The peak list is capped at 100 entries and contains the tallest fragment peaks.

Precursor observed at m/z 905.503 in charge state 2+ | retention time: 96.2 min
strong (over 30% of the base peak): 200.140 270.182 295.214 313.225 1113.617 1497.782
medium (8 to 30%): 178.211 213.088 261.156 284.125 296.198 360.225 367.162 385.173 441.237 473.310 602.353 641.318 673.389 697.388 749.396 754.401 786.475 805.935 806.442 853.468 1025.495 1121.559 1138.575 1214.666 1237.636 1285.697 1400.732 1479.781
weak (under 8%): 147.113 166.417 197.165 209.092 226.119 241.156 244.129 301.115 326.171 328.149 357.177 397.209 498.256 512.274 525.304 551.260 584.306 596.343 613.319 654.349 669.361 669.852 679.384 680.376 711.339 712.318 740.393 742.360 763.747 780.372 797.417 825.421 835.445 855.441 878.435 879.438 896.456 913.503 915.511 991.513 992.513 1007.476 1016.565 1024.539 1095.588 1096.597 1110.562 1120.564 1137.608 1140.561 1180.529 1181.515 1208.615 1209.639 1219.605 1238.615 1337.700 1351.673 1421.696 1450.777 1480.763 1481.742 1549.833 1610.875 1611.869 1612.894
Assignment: AKLPDATPTELAELVNK, 99%
PTMs: none | Chemical formula: C80H136N20O27 | Protein's organism: Macaca mulatta | Observed mass: 1808.991 Da | Stretches of unproven order: A1-K2
Ions assigned:
ion	m/z
y(1)	147.113
y(2)	261.156
y(3)	360.225
y(4)	473.310
y(5)	602.353
y(6)	673.389
y(7)	786.475
y(8)	915.511
y(9)	1016.565
y(10)	1113.617
y(11)	1214.666
y(12)	1285.697
y(13)	1400.732
y(14)	1497.782
y(14)++	749.396
y(15)	1610.875
y(15)++	805.935
b(2)	200.140
b(3)	313.225
b(5)	525.304
b(6)	596.343
b(7)	697.388
b(10)	1024.539
b(11)	1137.608
b(13)	1337.700
b(14)	1450.777
y(2)-NH3	244.129
y(10)-NH3	1096.597
y(14)-H2O	1479.781
y(14)-NH3	1480.763
y(14)-H2O++	740.393
y(15)-NH3++	797.417
b(3)-H2O	295.214
b(3)-NH3	296.198
b(7)-H2O	679.384
int PD	213.088
int PDA	284.125
int LPD	326.171
int PTE	328.149
int PDAT	385.173
int LPDA	397.209
int PTEL	441.237
int PTELA	512.274
int PTELAE	641.318
y(15)++ isotope	806.442
y(15) isotope	1611.869

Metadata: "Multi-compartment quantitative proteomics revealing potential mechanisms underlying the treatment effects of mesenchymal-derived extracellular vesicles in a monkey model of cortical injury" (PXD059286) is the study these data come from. The sample under study is from Macaca mulatta. Sample conditions: material: depleted plasma; health: cortical injury of primary motor cortex; time: 14 days after injury (before second infusion). Protease used: trypsin. MS/MS on Orbitrap Fusion Lumos, fragmentation by HCD.